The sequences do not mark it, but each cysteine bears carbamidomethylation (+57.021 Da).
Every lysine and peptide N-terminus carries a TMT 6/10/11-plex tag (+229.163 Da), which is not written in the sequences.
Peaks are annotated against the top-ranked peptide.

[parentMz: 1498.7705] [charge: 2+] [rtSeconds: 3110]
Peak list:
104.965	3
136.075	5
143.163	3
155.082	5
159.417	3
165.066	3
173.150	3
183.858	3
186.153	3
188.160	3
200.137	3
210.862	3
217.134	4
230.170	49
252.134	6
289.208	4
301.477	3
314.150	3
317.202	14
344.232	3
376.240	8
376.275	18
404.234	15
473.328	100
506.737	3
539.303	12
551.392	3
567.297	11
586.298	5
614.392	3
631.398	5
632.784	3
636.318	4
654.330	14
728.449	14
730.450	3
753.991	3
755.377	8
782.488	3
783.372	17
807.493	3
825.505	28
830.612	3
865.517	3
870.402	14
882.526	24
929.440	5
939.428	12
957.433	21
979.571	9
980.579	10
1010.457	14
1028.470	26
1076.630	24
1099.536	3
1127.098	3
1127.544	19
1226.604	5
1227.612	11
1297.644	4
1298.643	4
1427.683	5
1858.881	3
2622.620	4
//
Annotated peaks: 376.275 = y(1) +K, 473.328 = y(2) +P, 631.398 = y(4) +GT, 728.449 = y(5) +P, 825.505 = y(6) +P, 882.526 = y(7) +G, 979.571 = y(8) +P, 1076.630 = y(9) +P, 317.202 = b(1) +S, 404.234 = b(2) +S, 567.297 = b(3) +Y, 654.330 = b(4) +S, 783.372 = b(5) +E, 870.402 = b(6) +S, 957.433 = b(7) +S, 1028.470 = b(8) +A, 1127.544 = b(9) +V, 1226.604 = b(10) +V, 1297.644 = b(11) +A, 807.493 = y(6)-H2O, 636.318 = b(4)-H2O, 939.428 = b(7)-H2O, 1010.457 = b(8)-H2O, 289.208 = a(1), 376.240 = a(2), 539.303 = a(3), 755.377 = a(5), 929.440 = a(7), 155.082 = int. PG, 252.134 = int. PPG, 136.075 = Y immonium, 230.170 = intact tag, 980.579 = y(8) 13C, 1298.643 = b(11) 13C
Candidate peptides:
1. SSYSESSAVVAEYPFSPPGPPGTPK, almost certain, 99%
PTMs: only the fixed ones; Calculated monoisotopic mass: 2995.5221 Da; Matched intensity: 84%; Bond coverage: 19 of 24; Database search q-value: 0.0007; Source protein: Titin (Ttn, A2ASS6); Position in protein: 27359-27383; Precursor neutral mass: 2995.526 Da; Order not shown by the fragments: E12-S16, G22-T23

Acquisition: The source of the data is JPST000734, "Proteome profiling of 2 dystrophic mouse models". Derived from Mus musculus. Sample conditions: strain: C57BL/6 background; material: tibialis anterior muscle; health: mixed: healthy and Duchenne muscular dystrophy models; multiplexed genotypes: wild type, mdx, mdx52 (3 mice each); fraction: IEF fraction 55. Digestion enzyme: trypsin. Mass spectrometer Q Exactive, fragmentation HCD.